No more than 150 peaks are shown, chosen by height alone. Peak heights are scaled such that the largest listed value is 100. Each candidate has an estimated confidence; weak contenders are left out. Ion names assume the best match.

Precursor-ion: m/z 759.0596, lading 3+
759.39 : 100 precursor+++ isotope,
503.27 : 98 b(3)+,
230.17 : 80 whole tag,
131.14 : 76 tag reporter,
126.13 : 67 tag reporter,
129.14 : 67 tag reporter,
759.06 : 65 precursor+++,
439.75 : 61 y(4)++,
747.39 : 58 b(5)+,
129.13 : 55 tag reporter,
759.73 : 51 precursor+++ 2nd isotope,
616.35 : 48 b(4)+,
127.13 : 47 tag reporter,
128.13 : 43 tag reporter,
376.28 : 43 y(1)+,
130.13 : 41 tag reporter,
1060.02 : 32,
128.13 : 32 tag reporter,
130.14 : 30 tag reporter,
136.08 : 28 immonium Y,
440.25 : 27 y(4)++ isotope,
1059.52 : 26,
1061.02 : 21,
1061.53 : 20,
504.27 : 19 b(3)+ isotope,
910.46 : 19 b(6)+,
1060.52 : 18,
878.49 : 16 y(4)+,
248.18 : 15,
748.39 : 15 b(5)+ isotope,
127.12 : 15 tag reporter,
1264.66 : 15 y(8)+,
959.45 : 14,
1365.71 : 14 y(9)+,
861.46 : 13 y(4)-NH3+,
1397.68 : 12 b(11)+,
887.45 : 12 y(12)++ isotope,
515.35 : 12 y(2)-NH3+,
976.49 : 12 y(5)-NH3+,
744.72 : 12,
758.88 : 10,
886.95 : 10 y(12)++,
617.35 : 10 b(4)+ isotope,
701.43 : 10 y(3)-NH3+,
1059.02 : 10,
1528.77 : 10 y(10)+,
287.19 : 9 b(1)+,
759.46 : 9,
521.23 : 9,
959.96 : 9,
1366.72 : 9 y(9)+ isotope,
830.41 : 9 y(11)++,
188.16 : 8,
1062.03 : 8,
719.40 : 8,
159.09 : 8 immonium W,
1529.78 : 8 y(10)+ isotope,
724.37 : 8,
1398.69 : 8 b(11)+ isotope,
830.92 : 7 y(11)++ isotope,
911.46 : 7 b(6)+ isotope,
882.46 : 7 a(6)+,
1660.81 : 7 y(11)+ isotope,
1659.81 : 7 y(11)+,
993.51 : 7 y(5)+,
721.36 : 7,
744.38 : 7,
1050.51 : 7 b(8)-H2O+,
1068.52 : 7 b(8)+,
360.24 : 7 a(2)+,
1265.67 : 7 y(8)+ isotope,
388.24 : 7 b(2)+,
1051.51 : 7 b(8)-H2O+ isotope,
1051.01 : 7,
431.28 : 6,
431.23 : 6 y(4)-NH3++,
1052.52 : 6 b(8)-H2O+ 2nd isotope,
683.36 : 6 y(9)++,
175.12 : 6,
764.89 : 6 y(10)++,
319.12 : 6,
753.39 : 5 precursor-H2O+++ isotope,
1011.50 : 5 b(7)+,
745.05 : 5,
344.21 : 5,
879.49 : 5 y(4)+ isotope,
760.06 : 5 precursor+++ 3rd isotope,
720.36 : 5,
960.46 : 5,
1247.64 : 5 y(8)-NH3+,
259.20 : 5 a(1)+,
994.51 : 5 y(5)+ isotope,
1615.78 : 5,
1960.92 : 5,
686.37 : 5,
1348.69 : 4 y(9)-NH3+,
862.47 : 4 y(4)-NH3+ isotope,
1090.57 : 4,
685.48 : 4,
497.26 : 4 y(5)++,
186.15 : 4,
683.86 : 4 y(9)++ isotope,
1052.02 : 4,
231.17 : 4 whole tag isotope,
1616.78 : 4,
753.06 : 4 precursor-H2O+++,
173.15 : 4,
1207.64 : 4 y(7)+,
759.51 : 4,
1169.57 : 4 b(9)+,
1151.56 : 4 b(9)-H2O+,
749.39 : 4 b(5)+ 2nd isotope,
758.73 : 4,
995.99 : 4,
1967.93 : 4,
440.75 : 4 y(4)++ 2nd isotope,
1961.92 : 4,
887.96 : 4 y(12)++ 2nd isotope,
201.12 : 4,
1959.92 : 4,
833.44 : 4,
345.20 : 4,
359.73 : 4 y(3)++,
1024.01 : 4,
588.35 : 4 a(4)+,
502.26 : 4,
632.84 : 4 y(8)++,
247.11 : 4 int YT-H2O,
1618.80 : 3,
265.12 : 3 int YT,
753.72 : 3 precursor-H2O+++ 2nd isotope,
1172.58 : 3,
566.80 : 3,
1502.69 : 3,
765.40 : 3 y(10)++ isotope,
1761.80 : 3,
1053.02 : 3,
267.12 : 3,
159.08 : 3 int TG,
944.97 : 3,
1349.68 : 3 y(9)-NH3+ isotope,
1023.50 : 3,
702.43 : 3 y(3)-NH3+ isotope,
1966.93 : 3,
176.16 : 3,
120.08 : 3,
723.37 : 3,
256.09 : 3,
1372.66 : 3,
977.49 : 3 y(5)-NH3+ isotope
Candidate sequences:
#1 [+229.1629]-GTDIMYTGTLDC[+57.0215]WRK[+229.1629]: high
Formula: C94[13C]8H161N23[15N]2O29S2; Calculated mass: 2274.1543 Da; Error: +1.2 ppm; Bonds covered: 13 of 14; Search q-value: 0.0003; From protein: ADP/ATP translocase 2 (SLC25A5, P05141); Species: Homo sapiens; Observed mass: 2274.157 Da; Order taken from the database: W13-R14

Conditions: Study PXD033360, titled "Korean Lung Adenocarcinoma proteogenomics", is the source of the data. Organism of origin: Homo sapiens. The proteins had been digested by trypsin. How were the spectra acquired? On Q Exactive, using HCD.